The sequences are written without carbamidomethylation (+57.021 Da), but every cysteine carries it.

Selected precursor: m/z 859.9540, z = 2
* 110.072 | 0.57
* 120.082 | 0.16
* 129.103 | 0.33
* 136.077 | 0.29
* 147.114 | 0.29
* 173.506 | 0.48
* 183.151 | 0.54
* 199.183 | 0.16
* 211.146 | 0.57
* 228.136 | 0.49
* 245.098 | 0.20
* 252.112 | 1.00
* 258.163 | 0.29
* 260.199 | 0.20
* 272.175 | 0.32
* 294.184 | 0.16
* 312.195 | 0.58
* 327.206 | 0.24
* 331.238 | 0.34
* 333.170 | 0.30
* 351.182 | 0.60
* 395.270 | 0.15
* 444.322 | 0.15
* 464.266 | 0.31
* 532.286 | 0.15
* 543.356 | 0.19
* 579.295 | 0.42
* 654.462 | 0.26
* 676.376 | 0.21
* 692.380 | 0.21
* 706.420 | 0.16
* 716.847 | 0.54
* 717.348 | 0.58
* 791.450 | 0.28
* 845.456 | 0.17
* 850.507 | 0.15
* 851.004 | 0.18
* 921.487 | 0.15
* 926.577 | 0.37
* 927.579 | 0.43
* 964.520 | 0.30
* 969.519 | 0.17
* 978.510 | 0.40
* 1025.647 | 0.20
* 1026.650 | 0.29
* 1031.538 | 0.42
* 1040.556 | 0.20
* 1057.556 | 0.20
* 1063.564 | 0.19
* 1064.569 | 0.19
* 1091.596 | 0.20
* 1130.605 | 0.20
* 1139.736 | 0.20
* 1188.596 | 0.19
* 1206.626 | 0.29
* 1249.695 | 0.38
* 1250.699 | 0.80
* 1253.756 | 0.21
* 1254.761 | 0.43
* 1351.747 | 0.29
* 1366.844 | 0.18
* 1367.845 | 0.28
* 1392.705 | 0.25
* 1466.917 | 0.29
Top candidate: LNVWDLGGQTSIRPY, probability 90%
Mods: none | Molecular formula: C78H119N21O23 | Theoretical neutral mass: 1717.8788 Da | Mass error: +8.5 ppm | Share of listed intensity explained: 12% | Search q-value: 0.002 | Protein match: ADP-ribosylation factor-like protein 1 (ARL1, P38116) | Position in protein: 64-78 | Taxon: Saccharomyces cerevisiae | Order not shown by the fragments: L1-N2, G8-Y15
Explained peaks:
* 110.072 | 0.57 (n/a)
* 120.082 | 0.16 (n/a)
* 129.103 | 0.33 (n/a)
* 136.077 | 0.29 (imm Y)
* 147.114 | 0.29 (n/a)
* 173.506 | 0.48 (n/a)
* 183.151 | 0.54 (n/a)
* 199.183 | 0.16 (n/a)
* 211.146 | 0.57 (n/a)
* 228.136 | 0.49 (b2)
* 245.098 | 0.20 (n/a)
* 252.112 | 1.00 (n/a)
* 258.163 | 0.29 (n/a)
* 260.199 | 0.20 (n/a)
* 272.175 | 0.32 (n/a)
* 294.184 | 0.16 (n/a)
* 312.195 | 0.58 (n/a)
* 327.206 | 0.24 (b3)
* 331.238 | 0.34 (n/a)
* 333.170 | 0.30 (n/a)
* 351.182 | 0.60 (n/a)
* 395.270 | 0.15 (n/a)
* 444.322 | 0.15 (n/a)
* 464.266 | 0.31 (n/a)
* 532.286 | 0.15 (n/a)
* 543.356 | 0.19 (n/a)
* 579.295 | 0.42 (n/a)
* 654.462 | 0.26 (n/a)
* 676.376 | 0.21 (n/a)
* 692.380 | 0.21 (n/a)
* 706.420 | 0.16 (n/a)
* 716.847 | 0.54 (n/a)
* 717.348 | 0.58 (n/a)
* 791.450 | 0.28 (n/a)
* 845.456 | 0.17 (n/a)
* 850.507 | 0.15 (n/a)
* 851.004 | 0.18 (n/a)
* 921.487 | 0.15 (y8)
* 926.577 | 0.37 (n/a)
* 927.579 | 0.43 (n/a)
* 964.520 | 0.30 (n/a)
* 969.519 | 0.17 (n/a)
* 978.510 | 0.40 (y9)
* 1025.647 | 0.20 (n/a)
* 1026.650 | 0.29 (n/a)
* 1031.538 | 0.42 (n/a)
* 1040.556 | 0.20 (n/a)
* 1057.556 | 0.20 (n/a)
* 1063.564 | 0.19 (n/a)
* 1064.569 | 0.19 (n/a)
* 1091.596 | 0.20 (y10)
* 1130.605 | 0.20 (n/a)
* 1139.736 | 0.20 (n/a)
* 1188.596 | 0.19 (n/a)
* 1206.626 | 0.29 (y11)
* 1249.695 | 0.38 (n/a)
* 1250.699 | 0.80 (n/a)
* 1253.756 | 0.21 (n/a)
* 1254.761 | 0.43 (n/a)
* 1351.747 | 0.29 (n/a)
* 1366.844 | 0.18 (n/a)
* 1367.845 | 0.28 (n/a)
* 1392.705 | 0.25 (y12)
* 1466.917 | 0.29 (n/a)

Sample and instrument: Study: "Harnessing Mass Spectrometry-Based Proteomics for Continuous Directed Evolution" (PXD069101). The origin of the sample is Saccharomyces cerevisiae. Experimental condition: method: nano C18 LC, Orbitrap Fusion DDA, label-free. The peptides result from digestion with trypsin. Dissociation method: HCD.